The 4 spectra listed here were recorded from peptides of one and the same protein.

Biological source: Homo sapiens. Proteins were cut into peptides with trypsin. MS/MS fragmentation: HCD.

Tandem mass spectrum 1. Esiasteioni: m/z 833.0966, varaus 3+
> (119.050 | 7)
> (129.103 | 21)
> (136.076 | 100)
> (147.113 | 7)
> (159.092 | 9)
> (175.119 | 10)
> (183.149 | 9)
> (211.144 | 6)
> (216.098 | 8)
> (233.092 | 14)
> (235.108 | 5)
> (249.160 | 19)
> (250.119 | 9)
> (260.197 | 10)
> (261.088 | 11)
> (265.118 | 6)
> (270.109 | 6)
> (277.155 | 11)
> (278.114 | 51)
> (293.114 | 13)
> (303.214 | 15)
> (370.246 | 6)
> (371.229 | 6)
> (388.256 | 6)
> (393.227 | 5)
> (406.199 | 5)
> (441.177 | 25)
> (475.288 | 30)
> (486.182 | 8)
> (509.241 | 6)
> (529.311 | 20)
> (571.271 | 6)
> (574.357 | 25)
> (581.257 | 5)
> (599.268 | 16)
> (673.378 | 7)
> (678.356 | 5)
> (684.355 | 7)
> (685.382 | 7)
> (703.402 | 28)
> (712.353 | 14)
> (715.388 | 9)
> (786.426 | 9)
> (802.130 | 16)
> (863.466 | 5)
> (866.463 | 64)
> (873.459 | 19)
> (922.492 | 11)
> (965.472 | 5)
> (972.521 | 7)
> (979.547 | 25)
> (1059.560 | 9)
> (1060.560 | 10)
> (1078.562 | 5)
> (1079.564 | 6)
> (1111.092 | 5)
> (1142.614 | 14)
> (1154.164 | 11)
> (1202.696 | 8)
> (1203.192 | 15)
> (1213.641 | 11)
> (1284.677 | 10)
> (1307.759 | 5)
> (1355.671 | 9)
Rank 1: YNYIEGTKMLAAYLYEVSQLK (0.99)
Ions assigned: imm Y (136.08), y7 (866.46), b2 (278.11), y4 (475.29), y6 (703.40), y8 (979.55), y5 (574.36), b3 (441.18), y1-H2O (129.10), internal YI-CO (249.16), y9 (1142.61), internal YE (293.11), y10 (1213.64), b2-NH3 (261.09), internal YI (277.16), y11 (1284.68), y2 (260.20), b12 (1355.67), a2 (250.12), internal SQ (216.10), y17++ (972.52), y6-H2O (685.38), y1 (147.11), y3-NH3 (371.23), y3-H2O (370.25), internal YE-CO (265.12), y3 (388.26), internal YIE (406.20), internal AY (235.11)

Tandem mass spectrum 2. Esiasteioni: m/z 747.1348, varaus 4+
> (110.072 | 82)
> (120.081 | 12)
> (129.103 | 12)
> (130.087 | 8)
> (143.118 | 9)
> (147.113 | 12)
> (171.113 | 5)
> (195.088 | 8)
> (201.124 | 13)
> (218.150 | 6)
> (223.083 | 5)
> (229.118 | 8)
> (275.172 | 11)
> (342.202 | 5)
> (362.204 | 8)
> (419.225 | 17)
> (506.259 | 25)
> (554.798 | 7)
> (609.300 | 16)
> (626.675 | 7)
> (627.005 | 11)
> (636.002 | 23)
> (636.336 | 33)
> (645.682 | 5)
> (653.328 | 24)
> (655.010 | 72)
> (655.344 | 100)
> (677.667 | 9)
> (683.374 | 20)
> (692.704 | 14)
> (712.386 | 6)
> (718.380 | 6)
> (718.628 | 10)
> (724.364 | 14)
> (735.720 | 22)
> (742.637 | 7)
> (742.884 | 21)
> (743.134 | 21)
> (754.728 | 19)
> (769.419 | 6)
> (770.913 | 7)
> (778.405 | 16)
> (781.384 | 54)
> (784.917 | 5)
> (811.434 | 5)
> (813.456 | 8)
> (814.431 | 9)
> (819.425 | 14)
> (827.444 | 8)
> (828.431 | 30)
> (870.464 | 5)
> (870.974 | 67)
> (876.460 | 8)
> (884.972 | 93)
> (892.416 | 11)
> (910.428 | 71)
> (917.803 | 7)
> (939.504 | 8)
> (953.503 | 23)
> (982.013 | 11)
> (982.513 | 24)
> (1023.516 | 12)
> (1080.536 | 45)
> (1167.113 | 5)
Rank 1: DILMHRWRYPSLSLHGIEGAFSGSGAK (0.99)
Ions assigned: b16+++ 13C (655.34), b14++ (884.97), imm H (110.07), b16+++ (655.01), y10 (910.43), y9 (781.38), y12 (1080.54), b9++ (636.34), b13++ (828.43), y6 (506.26), y7 (653.33), b16++ 13C (982.51), b15+++ (636.00), b15++ (953.50), b18+++ (735.72), parent-NH3++++ 13C (743.13), parent-NH3++++ (742.88), b19+++ (754.73), y5 (419.23), y13++ (609.30), b20+++ (778.41), y8 (724.36), b17+++ (692.70), b13-H2O++ (819.43), a2 (201.12), y1 (147.11), y11 (1023.52), imm F (120.08), y1-H2O (129.10), b16++ (982.01), y10-H2O (892.42), y3 (275.17), y26++++ 13C (718.63), internal GI-CO (143.12), internal HG (195.09), y1-NH3 (130.09), b2 (229.12), b14-NH3++ (876.46), y4 (362.20), parent-H2O++++ (742.64), b8++ (554.80), y26++++ (718.38), y2 (218.15), b12++ (784.92), b20++ (1167.11), internal GI (171.11), b3 (342.20)

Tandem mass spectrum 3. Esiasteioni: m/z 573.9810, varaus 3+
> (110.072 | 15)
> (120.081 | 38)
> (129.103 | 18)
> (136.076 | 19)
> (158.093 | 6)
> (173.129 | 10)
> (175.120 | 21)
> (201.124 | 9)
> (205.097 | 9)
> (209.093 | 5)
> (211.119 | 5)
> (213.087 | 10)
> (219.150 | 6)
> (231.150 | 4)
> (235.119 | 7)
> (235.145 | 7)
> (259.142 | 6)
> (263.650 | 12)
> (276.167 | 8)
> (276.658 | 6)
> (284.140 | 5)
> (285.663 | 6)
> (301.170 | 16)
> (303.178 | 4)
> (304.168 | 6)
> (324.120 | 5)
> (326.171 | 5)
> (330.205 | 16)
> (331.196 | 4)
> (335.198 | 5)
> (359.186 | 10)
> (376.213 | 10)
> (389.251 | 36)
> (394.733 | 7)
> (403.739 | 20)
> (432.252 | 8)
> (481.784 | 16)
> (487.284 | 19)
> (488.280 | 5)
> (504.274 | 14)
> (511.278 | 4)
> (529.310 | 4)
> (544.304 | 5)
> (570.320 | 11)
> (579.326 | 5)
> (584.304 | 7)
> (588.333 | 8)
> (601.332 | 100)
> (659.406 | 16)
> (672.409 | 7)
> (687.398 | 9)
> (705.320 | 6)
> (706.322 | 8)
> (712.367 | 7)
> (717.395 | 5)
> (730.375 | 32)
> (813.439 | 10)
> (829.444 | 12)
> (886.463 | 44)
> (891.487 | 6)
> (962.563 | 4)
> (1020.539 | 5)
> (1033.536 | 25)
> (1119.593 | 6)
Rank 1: RAMKTVFGVEPDLTR (0.99)
Ions assigned: y5 (601.33), y8 (886.46), imm F (120.08), y3 (389.25), y6 (730.38), y9 (1033.54), y1 (175.12), b4 (487.28), a6 (659.41), y5++ (301.17), y4 (504.27), y7 (829.44), b5-H2O (570.32), internal TV-CO (173.13), b3 (359.19), internal PD (213.09), internal TV (201.12), b6 (687.40), internal FG (205.10), y2 (276.17), b5 (588.33), y6-H2O (712.37), y5-NH3 (584.30), y2-NH3 (259.14), b5-H2O++ (285.66), b8 (891.49), b10 (1119.59), y1-NH3 (158.09), internal VFG (304.17), b2-NH3 (211.12), internal VEP (326.17), b6-H2O++ (335.20), a3 (331.20)

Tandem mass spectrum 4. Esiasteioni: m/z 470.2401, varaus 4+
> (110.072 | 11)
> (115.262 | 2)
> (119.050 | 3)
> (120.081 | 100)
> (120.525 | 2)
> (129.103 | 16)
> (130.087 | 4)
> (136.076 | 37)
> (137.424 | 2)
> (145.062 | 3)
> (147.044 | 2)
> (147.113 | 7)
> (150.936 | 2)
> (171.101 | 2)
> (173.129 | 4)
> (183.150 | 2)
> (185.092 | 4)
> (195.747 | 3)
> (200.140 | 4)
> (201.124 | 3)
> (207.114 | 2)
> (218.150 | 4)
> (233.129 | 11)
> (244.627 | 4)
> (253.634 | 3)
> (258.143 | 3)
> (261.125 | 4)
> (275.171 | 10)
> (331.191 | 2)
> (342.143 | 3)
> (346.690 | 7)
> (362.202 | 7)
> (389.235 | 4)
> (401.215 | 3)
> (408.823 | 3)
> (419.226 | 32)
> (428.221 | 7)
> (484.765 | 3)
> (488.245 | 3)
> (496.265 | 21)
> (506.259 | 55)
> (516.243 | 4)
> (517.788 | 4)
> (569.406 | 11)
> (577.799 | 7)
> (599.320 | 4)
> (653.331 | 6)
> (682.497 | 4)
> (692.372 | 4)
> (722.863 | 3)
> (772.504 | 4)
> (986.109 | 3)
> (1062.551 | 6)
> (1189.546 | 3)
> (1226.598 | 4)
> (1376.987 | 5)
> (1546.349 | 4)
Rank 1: YPSLSLHGIEGAFSGSGAK (0.99)
Ions assigned: imm F (120.08), y6 (506.26), imm Y (136.08), y5 (419.23), y1-H2O (129.10), imm H (110.07), a2 (233.13), y3 (275.17), y4 (362.20), y1 (147.11), b8++ (428.22), b11++ (577.80), y7 (653.33), b2 (261.13), y2 (218.15), y6-H2O++ (244.63), internal PS (185.09), y2-H2O (200.14), y1-NH3 (130.09), y6++ (253.63), internal SG (145.06), y5-H2O (401.22), b9++ (484.77), y6-H2O (488.25), y3-NH3 (258.14), y2-NH3 (201.12)

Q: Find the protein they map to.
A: Cytosolic non-specific dipeptidase (CNDP2, Q96KP4).

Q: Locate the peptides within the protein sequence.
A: DILMHRWRYPSLSLHGIEGAFSGSGAK (303-329), YPSLSLHGIEGAFSGSGAK (311-329), RAMKTVFGVEPDLTR (399-413), YNYIEGTKMLAAYLYEVSQLK (454-474).

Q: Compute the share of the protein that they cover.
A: Residues covered: 63; residues in the protein: 475; coverage: 13%.